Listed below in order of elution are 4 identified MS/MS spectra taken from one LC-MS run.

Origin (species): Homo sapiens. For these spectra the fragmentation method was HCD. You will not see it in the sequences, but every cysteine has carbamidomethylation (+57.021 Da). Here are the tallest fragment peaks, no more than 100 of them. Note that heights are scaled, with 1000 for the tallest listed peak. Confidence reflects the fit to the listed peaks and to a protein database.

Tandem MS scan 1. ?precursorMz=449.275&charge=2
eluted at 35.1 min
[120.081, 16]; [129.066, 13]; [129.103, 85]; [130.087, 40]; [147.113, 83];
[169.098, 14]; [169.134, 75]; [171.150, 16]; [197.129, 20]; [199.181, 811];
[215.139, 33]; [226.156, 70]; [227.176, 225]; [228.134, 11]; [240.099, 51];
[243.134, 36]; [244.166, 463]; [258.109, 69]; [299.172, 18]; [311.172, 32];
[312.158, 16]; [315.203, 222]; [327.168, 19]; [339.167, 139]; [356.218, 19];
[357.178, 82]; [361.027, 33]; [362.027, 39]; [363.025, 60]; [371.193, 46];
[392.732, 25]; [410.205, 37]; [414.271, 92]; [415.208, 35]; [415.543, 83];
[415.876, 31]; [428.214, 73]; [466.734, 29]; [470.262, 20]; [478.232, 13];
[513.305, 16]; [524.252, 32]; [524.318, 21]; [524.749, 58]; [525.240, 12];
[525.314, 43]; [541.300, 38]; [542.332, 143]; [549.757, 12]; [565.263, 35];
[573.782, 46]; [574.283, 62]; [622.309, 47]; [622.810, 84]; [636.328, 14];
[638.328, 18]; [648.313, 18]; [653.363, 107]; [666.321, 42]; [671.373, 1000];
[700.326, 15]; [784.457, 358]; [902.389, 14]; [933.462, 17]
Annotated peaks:
ion	m/z
y1 +K	147.11
y2 +P	244.17
y3 +A	315.20
y4 +V	414.27
y5 +Q	542.33
y6 +E	671.37
y7 +L	784.46
y7^2	392.73
b2 +LL	227.18
b3 +E	356.22
y1-H2O	129.10
y1-NH3	130.09
y2-H2O	226.16
y6-H2O	653.36
a2	199.18
internal-AP	169.10
internal-LE-CO	215.14
internal-QV	228.13
internal-EQ-H2O	240.10
internal-LE	243.13
internal-EQ	258.11
internal-QVA	299.17
internal-EQV-H2O	339.17
internal-EQV	357.18
internal-LEQ	371.19
internal-EQVA	428.21
internal-LEQV	470.26
Proposed sequence: LLEQVAPK
Chance of being right: 0.99
Modified residues: none
Formula: C41H72N10O12
Species: Homo sapiens

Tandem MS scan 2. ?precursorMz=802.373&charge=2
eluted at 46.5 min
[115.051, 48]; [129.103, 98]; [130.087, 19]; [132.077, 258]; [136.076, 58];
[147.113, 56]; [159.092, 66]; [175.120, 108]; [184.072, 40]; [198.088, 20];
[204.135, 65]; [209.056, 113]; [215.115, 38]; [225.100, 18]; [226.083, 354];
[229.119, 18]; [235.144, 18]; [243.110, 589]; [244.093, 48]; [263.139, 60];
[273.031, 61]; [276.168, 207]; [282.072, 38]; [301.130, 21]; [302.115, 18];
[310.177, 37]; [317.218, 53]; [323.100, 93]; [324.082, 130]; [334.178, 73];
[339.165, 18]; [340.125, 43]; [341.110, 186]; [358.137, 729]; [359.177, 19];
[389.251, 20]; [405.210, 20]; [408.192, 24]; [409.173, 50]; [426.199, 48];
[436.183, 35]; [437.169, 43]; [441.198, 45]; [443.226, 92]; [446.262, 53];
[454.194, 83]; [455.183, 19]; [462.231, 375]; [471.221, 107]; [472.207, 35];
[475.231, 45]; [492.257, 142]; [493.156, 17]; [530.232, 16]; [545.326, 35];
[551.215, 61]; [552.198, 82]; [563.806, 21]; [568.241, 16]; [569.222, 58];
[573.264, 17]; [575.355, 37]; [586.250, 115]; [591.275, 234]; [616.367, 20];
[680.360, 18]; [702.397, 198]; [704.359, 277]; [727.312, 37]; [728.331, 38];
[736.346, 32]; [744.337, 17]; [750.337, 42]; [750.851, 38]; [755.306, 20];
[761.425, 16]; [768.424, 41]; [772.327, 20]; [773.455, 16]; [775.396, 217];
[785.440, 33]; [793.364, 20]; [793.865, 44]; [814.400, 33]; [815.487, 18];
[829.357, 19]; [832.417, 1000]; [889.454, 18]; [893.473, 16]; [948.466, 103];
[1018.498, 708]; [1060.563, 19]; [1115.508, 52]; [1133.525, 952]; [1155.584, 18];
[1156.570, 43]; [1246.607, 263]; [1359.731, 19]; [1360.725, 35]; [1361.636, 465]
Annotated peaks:
ion	m/z
y1 +R	175.12
y2 +T	276.17
y3 +E	405.21
y4 +G	462.23
y5 +E	591.28
y6 +L	704.36
y7 +A	775.40
y8 +G	832.42
y9 +W	1018.50
y10 +D	1133.53
y11 +I	1246.61
y12 +D	1361.64
b2 +NQ	243.11
b3 +D	358.14
b4 +I	471.22
b5 +D	586.25
b6 +W	772.33
b7 +G	829.36
y5-H2O	573.26
y8-H2O	814.40
y10-H2O	1115.51
y13-H2O^2	736.35
b2-H2O	225.10
b2-NH3	226.08
b3-H2O	340.13
b3-NH3	341.11
b4-NH3	454.19
b5-H2O	568.24
b5-NH3	569.22
b6-NH3	755.31
a2	215.12
a4	443.23
a6	744.34
precursor-H2O^2	793.36
precursor-NH3^2	793.87
internal-DI	229.12
internal-QD	244.09
internal-DW	302.12
internal-QDID	472.21
immonium W	159.09
Proposed sequence: NQDIDWGALEGETR
Chance of being right: 0.99
Modified residues: none
Formula: C67H102N20O26
Species: Homo sapiens

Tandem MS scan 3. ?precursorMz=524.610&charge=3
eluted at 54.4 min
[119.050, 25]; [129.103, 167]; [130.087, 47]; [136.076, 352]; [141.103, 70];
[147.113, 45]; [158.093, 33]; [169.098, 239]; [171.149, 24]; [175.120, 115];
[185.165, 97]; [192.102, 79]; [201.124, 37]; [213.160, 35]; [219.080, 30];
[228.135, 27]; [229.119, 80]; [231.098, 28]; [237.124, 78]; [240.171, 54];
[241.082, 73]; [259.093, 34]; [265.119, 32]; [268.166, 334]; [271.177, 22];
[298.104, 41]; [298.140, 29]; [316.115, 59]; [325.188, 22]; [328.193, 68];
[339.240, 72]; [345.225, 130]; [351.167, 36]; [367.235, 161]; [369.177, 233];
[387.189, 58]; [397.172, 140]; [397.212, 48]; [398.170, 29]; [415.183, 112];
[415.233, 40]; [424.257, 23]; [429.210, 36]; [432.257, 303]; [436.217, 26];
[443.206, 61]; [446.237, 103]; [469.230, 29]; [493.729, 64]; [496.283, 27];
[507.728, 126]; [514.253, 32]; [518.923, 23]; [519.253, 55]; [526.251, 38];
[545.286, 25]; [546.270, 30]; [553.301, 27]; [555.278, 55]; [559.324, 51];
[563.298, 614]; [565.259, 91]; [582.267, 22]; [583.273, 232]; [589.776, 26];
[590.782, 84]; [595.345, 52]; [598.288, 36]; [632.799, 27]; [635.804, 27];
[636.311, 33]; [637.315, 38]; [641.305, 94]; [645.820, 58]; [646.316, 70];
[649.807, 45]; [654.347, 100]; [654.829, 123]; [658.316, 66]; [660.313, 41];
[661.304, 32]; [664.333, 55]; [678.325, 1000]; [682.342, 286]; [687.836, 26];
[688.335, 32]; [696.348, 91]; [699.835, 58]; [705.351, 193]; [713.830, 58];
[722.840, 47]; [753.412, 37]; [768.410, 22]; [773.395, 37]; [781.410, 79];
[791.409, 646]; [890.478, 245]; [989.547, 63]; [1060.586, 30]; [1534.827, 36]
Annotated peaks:
ion	m/z
y1 +R	175.12
y3 +GL	345.23
y4 +S	432.26
y5 +M	563.30
y6 +D	678.33
y7 +I	791.41
y8 +V	890.48
y9 +V	989.55
y10 +A	1060.59
b2 +EE	259.09
b3 +G	316.12
b4 +V	415.18
b6 +PA	583.27
b7 +V	682.34
b8 +V	781.41
y1-NH3	158.09
y2-NH3	271.18
y4-NH3	415.23
y5-H2O	545.29
y5-NH3	546.27
y6-H2O	660.31
y6-NH3	661.30
y7-H2O	773.40
b2-H2O	241.08
b3-H2O	298.10
b4-H2O	397.17
b6-H2O	565.26
b7-H2O	664.33
a2	231.10
a4	387.19
a6	555.28
a7	654.35
a8	753.41
internal-PA-CO	141.10
internal-PA	169.10
internal-VI-CO	185.17
internal-ID-CO	201.12
internal-VI	213.16
internal-MS	219.08
internal-ID	229.12
internal-VPA	268.17
internal-GVPA	325.19
internal-VPAV	367.24
internal-PAVVID	595.35
Proposed sequence: EEGVPAVVIDMSGLR
Chance of being right: 0.99
Modified residues: none
Formula: C67H114N18O23S
Species: Homo sapiens

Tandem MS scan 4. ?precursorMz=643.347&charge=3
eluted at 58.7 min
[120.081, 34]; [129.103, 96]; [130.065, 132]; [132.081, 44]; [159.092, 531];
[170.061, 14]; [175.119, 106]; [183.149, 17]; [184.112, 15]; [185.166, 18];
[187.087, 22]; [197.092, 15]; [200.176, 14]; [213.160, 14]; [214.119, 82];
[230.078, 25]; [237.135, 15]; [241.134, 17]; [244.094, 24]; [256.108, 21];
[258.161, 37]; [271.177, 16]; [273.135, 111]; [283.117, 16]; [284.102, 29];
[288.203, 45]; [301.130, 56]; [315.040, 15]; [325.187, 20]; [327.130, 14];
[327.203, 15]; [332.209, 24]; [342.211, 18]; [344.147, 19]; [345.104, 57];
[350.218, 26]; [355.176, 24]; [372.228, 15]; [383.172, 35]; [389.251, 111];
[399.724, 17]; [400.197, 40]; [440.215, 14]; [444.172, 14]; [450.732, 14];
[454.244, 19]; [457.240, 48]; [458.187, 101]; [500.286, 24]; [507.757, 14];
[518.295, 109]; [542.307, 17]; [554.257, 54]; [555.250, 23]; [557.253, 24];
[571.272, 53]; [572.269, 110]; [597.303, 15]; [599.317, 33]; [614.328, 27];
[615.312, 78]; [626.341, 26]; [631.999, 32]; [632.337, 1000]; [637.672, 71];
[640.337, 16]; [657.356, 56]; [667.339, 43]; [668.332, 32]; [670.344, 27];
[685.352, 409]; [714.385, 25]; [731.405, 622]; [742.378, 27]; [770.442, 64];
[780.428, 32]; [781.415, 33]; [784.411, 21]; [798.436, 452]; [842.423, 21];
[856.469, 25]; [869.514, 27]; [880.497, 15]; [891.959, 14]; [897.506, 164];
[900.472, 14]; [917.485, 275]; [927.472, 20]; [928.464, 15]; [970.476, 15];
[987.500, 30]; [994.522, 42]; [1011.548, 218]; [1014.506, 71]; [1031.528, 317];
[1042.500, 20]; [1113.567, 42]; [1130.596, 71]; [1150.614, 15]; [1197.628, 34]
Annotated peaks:
ion	m/z
y1 +R	175.12
y2 +L	288.20
y3 +T	389.25
y4 +E	518.30
y5 +N	632.34
y6 +V	731.41
y7 +W	917.49
y8 +N	1031.53
y9 +V	1130.60
y15^2	900.47
b3 +KVN	342.21
b4 +D	457.24
b5 +D	572.27
b6 +I	685.35
b7 +I	798.44
b7^2	399.72
b8 +V	897.51
b9 +N	1011.55
b10 +W	1197.63
b10^2	599.32
y2-NH3	271.18
y3-NH3	372.23
y4-H2O	500.29
y5-H2O	614.33
y5-NH3	615.31
y6-NH3	714.39
y7-NH3^2	450.73
y8-NH3	1014.51
y8-NH3^2	507.76
y9-NH3	1113.57
y14-NH3^2	842.42
y15-NH3^2	891.96
b3-NH3	325.19
b4-NH3	440.22
b5-H2O	554.26
b6-H2O	667.34
b6-NH3	668.33
b7-H2O	780.43
b7-NH3	781.42
b9-NH3	994.52
b11-NH3^2	640.34
a2	200.18
a6	657.36
a7	770.44
a8	869.51
precursor-NH3^3	637.67
internal-IV-CO	185.17
internal-IV	213.16
internal-VN	214.12
internal-ND	230.08
internal-NE	244.09
internal-NW-CO	273.14
internal-NW	301.13
internal-IVN	327.20
internal-DDI	344.15
internal-NDD	345.10
internal-VNW	400.20
internal-VNDD	444.17
internal-NDDI	458.19
immonium W	159.09
Proposed sequence: KVNDDIIVNWVNETLR
Chance of being right: 0.99
Modified residues: none
Formula: C85H138N24O27
Species: Homo sapiens